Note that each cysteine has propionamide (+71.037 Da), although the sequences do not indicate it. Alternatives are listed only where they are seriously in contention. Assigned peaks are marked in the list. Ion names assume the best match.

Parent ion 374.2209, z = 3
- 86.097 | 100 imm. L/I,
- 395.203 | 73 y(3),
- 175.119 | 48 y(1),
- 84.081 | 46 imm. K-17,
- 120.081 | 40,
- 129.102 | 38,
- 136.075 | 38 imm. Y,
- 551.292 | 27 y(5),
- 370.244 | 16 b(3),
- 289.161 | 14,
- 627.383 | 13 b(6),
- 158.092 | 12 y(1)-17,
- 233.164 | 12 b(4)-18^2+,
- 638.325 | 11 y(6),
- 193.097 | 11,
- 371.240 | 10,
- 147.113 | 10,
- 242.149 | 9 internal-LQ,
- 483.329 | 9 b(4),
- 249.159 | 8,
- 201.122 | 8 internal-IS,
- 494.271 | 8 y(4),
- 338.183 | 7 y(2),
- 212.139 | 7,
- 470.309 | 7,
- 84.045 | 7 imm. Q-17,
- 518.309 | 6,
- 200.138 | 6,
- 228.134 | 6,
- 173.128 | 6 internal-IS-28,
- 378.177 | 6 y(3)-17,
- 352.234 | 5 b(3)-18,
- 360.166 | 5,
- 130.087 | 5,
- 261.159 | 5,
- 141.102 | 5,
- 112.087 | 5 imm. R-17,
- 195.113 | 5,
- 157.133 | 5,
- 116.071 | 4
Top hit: KLQISGVGYR
Chance of being right: 0.99
Competing matches: -
Modifications: none | Theoretical neutral mass: 1119.6400 Da | Explained intensity: 70% | Cleavages seen: 7 of 9 | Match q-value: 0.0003 | Neutral mass: 1119.641 Da

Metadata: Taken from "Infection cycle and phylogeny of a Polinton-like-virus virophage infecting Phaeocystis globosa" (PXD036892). Viral lysates: SDS lysis, SDS-PAGE and in-gel trypsin digestion, 60 min gradient. Cells: SDS lysis, bead beating and sonication, S-Trap in-solution trypsin digestion, 120 min gradient. Nano-LC-MS/MS on Q Exactive Plus or HF, positive mode, data-dependent HCD. The sample: method: Q Exactive HF. The peptides come from proteins digested with trypsin. Spectra were acquired by HCD fragmentation.